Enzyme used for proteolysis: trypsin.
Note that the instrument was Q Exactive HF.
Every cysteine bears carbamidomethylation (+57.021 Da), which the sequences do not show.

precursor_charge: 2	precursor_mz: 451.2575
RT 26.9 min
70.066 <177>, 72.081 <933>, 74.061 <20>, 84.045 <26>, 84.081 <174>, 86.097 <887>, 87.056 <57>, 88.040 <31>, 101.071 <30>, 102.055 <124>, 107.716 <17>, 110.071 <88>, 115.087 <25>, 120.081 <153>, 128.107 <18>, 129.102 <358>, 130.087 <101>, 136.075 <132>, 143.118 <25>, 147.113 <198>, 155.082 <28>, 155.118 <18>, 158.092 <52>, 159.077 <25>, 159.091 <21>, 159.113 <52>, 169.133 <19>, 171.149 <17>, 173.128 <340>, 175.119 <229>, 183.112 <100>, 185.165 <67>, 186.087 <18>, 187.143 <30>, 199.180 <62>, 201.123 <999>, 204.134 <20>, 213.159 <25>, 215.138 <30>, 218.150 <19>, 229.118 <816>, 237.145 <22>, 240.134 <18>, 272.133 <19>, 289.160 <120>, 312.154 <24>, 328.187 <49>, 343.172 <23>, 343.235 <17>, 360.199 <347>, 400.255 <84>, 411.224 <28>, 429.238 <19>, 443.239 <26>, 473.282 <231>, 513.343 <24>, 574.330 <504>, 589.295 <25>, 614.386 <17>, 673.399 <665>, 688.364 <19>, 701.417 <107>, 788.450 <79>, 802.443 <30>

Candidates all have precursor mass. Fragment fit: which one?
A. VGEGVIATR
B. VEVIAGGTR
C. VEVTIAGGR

Option C: VEVTIAGGR.

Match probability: 99%
Ion assignments:
  72.081 imm. V
  74.061 imm. T
  84.045 imm. E-H2O
  86.097 imm. L/I
  102.055 imm. E
  158.092 y1-NH3
  175.119 y1
  186.087 AGG internal
  187.143 TI-CO internal
  201.123 a2
  215.138 TI internal
  229.118 b2
  237.145 y5++
  272.133 y3-NH3
  289.160 y3
  328.187 b3
  343.172 y4-NH3
  360.199 y4
  411.224 b4-H2O
  429.238 b4
  473.282 y5
  574.330 y6
  673.399 y7
  802.443 y8